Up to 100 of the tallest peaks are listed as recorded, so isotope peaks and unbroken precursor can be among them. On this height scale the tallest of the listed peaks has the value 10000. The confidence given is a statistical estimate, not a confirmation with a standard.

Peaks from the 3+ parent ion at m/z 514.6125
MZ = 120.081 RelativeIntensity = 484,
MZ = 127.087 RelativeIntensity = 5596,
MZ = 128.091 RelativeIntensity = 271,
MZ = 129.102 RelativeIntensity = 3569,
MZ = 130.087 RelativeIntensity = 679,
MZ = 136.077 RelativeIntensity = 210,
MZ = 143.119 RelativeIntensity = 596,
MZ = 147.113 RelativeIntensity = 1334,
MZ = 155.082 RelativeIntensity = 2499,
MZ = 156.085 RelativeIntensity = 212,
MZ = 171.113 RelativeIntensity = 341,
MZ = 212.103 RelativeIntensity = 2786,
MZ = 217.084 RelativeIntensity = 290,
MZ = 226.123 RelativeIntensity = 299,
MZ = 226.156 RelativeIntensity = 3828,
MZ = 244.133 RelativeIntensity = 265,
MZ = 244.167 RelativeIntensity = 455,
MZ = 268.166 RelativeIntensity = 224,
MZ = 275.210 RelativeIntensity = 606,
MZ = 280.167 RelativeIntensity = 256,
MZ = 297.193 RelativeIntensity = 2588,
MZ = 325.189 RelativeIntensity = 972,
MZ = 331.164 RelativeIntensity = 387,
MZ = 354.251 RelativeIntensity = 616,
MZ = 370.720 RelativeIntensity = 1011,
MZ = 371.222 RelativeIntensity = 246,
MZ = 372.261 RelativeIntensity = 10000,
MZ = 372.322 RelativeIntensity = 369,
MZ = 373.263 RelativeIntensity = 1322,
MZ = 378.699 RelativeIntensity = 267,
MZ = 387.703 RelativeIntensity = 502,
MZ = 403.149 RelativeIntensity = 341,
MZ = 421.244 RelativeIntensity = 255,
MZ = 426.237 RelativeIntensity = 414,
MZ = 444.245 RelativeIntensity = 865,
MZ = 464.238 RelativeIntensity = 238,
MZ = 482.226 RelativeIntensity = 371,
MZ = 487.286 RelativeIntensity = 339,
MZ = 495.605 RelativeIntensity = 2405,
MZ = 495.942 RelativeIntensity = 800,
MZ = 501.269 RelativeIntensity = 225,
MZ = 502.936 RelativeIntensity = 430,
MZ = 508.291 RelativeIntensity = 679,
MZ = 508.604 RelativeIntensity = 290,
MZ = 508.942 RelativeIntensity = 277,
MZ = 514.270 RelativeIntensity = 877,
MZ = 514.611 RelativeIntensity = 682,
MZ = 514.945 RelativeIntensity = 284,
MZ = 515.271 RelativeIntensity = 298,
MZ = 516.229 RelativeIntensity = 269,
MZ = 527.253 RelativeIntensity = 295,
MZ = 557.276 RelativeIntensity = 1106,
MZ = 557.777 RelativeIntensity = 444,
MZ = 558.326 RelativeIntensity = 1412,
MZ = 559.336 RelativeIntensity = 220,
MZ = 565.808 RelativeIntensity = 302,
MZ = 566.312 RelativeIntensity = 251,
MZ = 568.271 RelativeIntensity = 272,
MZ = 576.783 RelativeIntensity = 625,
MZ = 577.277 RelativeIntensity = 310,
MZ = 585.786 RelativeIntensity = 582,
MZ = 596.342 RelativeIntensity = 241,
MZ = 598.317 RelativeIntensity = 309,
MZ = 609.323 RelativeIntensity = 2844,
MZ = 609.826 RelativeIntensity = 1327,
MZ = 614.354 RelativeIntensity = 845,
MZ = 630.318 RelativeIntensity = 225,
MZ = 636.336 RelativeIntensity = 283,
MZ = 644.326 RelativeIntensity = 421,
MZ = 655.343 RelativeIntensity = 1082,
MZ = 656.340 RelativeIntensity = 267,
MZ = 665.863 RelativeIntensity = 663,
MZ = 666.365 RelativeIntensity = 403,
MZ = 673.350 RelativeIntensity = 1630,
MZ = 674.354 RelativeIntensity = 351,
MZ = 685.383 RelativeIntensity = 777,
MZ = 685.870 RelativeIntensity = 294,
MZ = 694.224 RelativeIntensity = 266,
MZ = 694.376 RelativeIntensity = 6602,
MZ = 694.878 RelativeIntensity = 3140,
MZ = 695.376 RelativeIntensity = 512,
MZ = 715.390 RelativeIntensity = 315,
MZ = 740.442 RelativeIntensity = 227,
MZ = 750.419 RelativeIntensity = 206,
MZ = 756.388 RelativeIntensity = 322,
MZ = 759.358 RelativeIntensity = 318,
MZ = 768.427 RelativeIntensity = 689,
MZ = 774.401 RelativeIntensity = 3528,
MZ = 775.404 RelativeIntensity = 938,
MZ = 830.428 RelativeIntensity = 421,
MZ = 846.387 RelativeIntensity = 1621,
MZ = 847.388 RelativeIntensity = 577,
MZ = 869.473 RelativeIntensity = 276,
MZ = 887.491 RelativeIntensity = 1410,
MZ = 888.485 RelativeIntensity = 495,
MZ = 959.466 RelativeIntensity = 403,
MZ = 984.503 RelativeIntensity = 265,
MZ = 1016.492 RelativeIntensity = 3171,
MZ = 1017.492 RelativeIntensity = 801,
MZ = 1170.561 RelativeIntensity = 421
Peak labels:
a2+: 127.087
a2+ M+1: 128.091
y1-H2O+: 129.102
y1-NH3+: 130.087
int GL-CO: 143.119
y1+: 147.113
b2+: 155.082
b2+ M+1: 156.085
int GL: 171.113
b3+: 212.103
int TD: 217.084
int PK: 226.156
int PGL: 268.166
y2+: 275.210
a4+: 297.193
b4+: 325.189
int SDK: 331.164
y3-H2O+: 354.251
y3+: 372.261
y3+ M+1: 373.263
y7-H2O++: 378.699
y7++: 387.703
int TDAD: 403.149
b9-H2O++: 426.237
y8++: 444.245
y4+: 487.286
y14+++: 495.605
y14+++ M+1: 495.942
y9++: 508.291
precursor-H2O+++: 508.604
precursor-H2O+++ M+1: 508.942
precursor+++: 514.611
precursor+++ M+1: 514.945
b6+: 527.253
y5+: 558.326
y10++: 565.808
y10++ M+1: 566.312
b12-H2O++: 576.783
b12-NH3++: 577.277
b12++: 585.786
int PGLSDK: 598.317
y11++: 609.323
y11++ M+1: 609.826
b7+: 655.343
b7+ M+1: 656.340
y12++: 665.863
y12++ M+1: 666.365
y6+: 673.350
y6+ M+1: 674.354
y13-NH3++: 685.870
y13++: 694.376
y13++ M+1: 694.878
y13++ M+2: 695.376
b8-H2O+: 750.419
y7-H2O+: 756.388
b8+: 768.427
y7+: 774.401
y7+ M+1: 775.404
b9+: 869.473
y8+: 887.491
b10+: 984.503
b12+: 1170.561
ID: GPGLSDKITDADPKK
Reliability: firm
Modifications: none
Molecular formula: C66H112N18O24
Intensity explained: 80%
Bonds covered: 14 of 14
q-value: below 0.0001
Species: Methanococcus maripaludis
Order not fixed by the main ion series: none

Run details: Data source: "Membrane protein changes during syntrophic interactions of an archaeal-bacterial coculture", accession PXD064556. Organisms in this study: Nitratidesulfovibrio vulgaris str. Hildenborough and Methanococcus maripaludis S2. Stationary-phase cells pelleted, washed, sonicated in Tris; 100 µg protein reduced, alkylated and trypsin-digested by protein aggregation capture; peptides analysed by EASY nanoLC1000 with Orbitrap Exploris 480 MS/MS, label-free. The sample: treatment: monoculture; material: whole cells; medium: CCMA medium, anaerobic, 37 °C; time: stationary phase. Protease used: trypsin. Note that the data were acquired on Orbitrap Exploris 480 with HCD fragmentation.